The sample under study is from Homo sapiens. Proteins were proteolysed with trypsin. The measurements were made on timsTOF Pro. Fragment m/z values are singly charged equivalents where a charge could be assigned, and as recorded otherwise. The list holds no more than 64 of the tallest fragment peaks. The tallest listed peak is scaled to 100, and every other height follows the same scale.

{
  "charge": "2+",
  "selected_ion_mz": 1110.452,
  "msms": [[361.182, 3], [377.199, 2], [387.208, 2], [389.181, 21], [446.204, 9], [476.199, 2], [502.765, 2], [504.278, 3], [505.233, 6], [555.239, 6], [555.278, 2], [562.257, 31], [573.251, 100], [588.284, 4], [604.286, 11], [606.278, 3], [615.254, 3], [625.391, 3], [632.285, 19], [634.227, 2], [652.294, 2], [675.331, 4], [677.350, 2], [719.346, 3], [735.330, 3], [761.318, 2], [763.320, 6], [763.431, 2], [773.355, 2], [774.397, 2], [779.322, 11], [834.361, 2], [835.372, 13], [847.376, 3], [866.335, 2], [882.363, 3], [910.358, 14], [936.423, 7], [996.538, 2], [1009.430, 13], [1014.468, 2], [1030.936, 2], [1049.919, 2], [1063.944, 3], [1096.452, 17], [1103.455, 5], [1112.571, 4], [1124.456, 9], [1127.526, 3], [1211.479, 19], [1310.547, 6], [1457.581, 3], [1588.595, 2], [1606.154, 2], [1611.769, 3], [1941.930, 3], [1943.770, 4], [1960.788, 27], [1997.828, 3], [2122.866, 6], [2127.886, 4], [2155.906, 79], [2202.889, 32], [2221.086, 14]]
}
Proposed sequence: PYQGWMM(+15.99)VDC(+57.02)TC(+57.02)LGEGSGR
Match probability: 0.90
Lower-ranked matches: PYQGWM(+15.99)MVDC(+57.02)TC(+57.02)LGEGSGR, probability 0.05
Elemental formula: C91H138N26O31S4
Bond coverage: 12 of 18
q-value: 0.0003
Source protein: Fibronectin (FN1, P02751)
Assigned peaks for the first candidate: y5 = 505.233 | y6 = 562.257 | y8 = 835.372 | y9 = 936.423 | y10 = 1096.452 | y11 = 1211.479 | y12 = 1310.547 | y13 = 1457.581 | y18 = 2122.866 | b3 = 389.181 | b4 = 446.204 | b5 = 632.285 | b6 = 763.320 | b7 = 910.358 | b8 = 1009.430 | b9 = 1124.456 | b5-NH3 = 615.254 | a3 = 361.182 | a5 = 604.286 | a6 = 735.330 | a7 = 882.363